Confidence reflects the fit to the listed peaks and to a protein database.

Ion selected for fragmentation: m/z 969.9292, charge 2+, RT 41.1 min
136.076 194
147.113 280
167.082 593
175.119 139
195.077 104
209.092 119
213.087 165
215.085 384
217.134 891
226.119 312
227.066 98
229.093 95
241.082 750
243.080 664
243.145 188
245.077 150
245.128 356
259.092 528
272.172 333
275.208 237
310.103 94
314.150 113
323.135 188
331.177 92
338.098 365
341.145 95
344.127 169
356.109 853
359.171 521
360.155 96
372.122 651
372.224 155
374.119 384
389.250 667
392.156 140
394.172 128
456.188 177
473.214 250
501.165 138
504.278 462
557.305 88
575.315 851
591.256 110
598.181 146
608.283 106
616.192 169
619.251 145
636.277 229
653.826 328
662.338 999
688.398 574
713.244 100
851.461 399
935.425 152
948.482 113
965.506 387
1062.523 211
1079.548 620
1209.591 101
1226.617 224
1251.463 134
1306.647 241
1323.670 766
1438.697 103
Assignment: [-17.0265]-QMEEDPFNNYLADNKK
Confidence: 0.99
PTMs: cyclisation to pyroglutamate on the N-terminus | Chemical formula: C84H123N21O30S | Calculated monoisotopic mass: 1937.8465 Da | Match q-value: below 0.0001 | Source protein: 30S ribosomal protein S1 (rpsA, B6EIY0) | Position in protein: 435-450 | Taxon: Aliivibrio salmonicida | Order not fixed by the main ion series: Q1-M2
Fragment ions:
136.076 194 Y immonium
147.113 280 y1
167.082 593 n/a
175.119 139 n/a
195.077 104 n/a
209.092 119 n/a
213.087 165 DP internal
215.085 384 a2
217.134 891 PF-CO internal
226.119 312 n/a
227.066 98 ED-H2O internal
229.093 95 NN internal
241.082 750 EE-H2O internal
243.080 664 b2
243.145 188 NK internal
245.077 150 ED internal
245.128 356 PF internal
259.092 528 EE internal
272.172 333 n/a
275.208 237 y2
310.103 94 n/a
314.150 113 n/a
323.135 188 n/a
331.177 92 n/a
338.098 365 n/a
341.145 95 n/a
344.127 169 a3
356.109 853 EED-H2O internal
359.171 521 PFN internal
360.155 96 DPF internal
372.122 651 b3
372.224 155 y3-NH3
374.119 384 EED internal
389.250 667 y3
392.156 140 NNY internal
394.172 128 n/a
456.188 177 n/a
473.214 250 PFNN internal
501.165 138 b4
504.278 462 y4
557.305 88 y5-H2O
575.315 851 y5
591.256 110 n/a
598.181 146 b5-H2O
608.283 106 n/a
616.192 169 b5
619.251 145 n/a
636.277 229 PFNNY internal
653.826 328 y11-NH3(2+)
662.338 999 y11(2+)
688.398 574 y6
713.244 100 b6
851.461 399 y7
935.425 152 n/a
948.482 113 y8-NH3
965.506 387 y8
1062.523 211 y9-NH3
1079.548 620 y9
1209.591 101 y10-NH3
1226.617 224 y10
1251.463 134 b10
1306.647 241 y11-NH3
1323.670 766 y11
1438.697 103 y12

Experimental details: Taxonomy: Aliivibrio salmonicida LFI1238. Sample details: strain: LFI1238; medium: minimal medium with 1% beta-chitin as sole carbon source; time: mid-exponential phase. The peptides result from digestion with trypsin. For these measurements the instrument was Q Exactive and fragmentation was done by HCD.